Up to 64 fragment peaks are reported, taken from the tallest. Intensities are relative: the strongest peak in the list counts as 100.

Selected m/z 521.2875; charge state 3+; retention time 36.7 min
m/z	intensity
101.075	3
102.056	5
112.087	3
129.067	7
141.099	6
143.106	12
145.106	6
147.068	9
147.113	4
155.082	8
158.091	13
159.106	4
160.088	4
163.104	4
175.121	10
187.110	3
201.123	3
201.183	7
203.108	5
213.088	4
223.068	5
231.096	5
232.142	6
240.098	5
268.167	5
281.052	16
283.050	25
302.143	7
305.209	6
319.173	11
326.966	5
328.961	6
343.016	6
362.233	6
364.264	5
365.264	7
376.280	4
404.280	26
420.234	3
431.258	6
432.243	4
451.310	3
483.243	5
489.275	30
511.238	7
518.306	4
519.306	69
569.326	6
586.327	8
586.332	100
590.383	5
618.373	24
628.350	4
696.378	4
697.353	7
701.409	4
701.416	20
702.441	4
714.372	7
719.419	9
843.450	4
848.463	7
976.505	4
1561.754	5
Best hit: [iTRAQ8plex]-VDVTEQPGLSGR - near certain, 99%
Modifications: an iTRAQ 8-plex tag on the N-terminus
Molecular formula: C59[13C]7H112N19[15N]O23
Mass error: -0.5 ppm
Explained intensity: 63%
Bonds covered: 10 of 11
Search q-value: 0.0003
Taxon: Homo sapiens
Residues the ladder does not order: G8-L9
Fragment annotation: 175.12 is y1, 232.14 is y2, 319.17 is y3, 160.09 is y3(2+), 489.28 is y5, 586.33 is y6, 404.28 is b1, 519.31 is b2, 618.37 is b3, 719.42 is b4, 848.46 is b5, 158.09 is y1-NH3, 302.14 is y3-NH3, 696.38 is y7-H2O, 697.35 is y7-NH3, 701.42 is b4-H2O, 376.28 is a1, 590.38 is a3, 155.08 is int PG, 201.12 is int VT, 213.09 is int TE-H2O, 231.10 is int TE, 268.17 is int PGL, 102.06 is imm. E, 112.09 is imm. R-NH3, 305.21 is cleaved tag

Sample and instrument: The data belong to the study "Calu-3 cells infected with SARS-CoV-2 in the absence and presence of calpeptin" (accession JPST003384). organism=Homo sapiens. Sample conditions: strain: Calu-3; material: cells. The enzyme used for digestion was trypsin. MS used: TripleTOF 5600.